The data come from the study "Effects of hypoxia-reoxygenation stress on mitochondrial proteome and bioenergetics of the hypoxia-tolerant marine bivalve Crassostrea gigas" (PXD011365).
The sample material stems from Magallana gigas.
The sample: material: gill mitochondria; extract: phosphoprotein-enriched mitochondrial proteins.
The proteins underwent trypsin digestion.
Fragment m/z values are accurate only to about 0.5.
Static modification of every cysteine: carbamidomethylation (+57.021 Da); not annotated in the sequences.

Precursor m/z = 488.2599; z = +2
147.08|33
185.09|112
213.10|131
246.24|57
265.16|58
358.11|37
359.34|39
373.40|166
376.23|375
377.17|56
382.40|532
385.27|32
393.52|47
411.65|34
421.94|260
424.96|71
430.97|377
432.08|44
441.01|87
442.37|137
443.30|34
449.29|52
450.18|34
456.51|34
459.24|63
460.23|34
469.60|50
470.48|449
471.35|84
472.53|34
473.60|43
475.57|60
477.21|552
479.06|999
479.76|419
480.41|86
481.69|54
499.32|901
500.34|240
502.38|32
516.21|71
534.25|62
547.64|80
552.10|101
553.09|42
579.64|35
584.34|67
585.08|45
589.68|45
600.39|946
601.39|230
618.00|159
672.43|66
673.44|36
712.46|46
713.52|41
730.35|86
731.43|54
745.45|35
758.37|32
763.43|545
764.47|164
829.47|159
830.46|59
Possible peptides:
1) DPYTGPVVK	confident, 99%
Modifications: none
Calculated monoisotopic mass: 974.5073 Da
Mass error: -2.1 ppm
Explained intensity: 74%
Backbone bonds with an ion: 7 of 8
Assigned peaks: y1 (147.08), a2 (185.09), b2 (213.10), y2 (246.24), b3-H2O (358.11), y7-H2O++ (373.40), b3 (376.23), b3 13C (377.17), y7++ (382.40), y8-H2O++ (421.94), y8++ (430.97), y4 (442.37), y4 13C (443.30), b4-H2O (459.24), b4 (477.21), parent-H2O++ (479.06), y5 (499.32), y5 13C (500.34), b5-H2O (516.21), b5 (534.25), y6 (600.39), y6 13C (601.39), b7 (730.35), b7 13C (731.43), y7-H2O (745.45), y7 (763.43), y7 13C (764.47), b8 (829.47), b8 13C (830.46)